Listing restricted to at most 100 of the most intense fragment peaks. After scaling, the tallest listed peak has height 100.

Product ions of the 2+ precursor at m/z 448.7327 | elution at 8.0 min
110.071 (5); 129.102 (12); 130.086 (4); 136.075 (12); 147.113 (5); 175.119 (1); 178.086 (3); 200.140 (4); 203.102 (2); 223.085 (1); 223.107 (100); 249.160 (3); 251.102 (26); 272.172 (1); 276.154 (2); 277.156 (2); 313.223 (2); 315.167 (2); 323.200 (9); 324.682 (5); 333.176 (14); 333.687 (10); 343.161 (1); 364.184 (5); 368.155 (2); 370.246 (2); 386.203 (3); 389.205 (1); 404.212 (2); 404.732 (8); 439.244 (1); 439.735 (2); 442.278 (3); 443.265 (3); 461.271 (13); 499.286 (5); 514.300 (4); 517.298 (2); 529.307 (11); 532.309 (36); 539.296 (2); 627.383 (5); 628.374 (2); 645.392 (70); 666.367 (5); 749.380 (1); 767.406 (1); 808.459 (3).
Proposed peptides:
#1 TEHSGIPR (probable, 90%)
Elemental formula: C37H61N13O13
Calculated monoisotopic mass: 895.4512 Da
Mass error: -0.4 ppm
Explained intensity: 12%
Bonds covered: 5 of 7
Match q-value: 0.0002
Taxon: Akkermansia muciniphila
Fragment annotation: 175.119 y1 | 272.172 y2 | 442.278 y4 | 529.307 y5 | 666.367 y6 | 333.687 y6++ | 368.155 b3 | 324.682 y6-H2O++ | 389.205 y7-H2O++ | 203.102 a2 | 439.735 p-H2O++ | 110.071 Imm-H
Probably mixed in: SYLAKGEK, 2+, precursor 448.25. Ions: 147.113 y1 | 251.102 b2 | 276.154 y2 | 333.176 y3 | 364.184 b3 | 461.271 y4 | 532.309 y5 | 645.392 y6 | 749.380 b7 | 808.459 y7

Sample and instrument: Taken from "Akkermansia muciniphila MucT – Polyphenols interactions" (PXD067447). Sample species: Akkermansia muciniphila ATCC BAA-835. Sample conditions: strain: MucT (ATCC BAA-835); material: cells; medium: basal medium; treatment: vehicle control; time: 21 h. Proteins were digested with trypsin. Fragmentation: HCD; instrument: Orbitrap Exploris 480.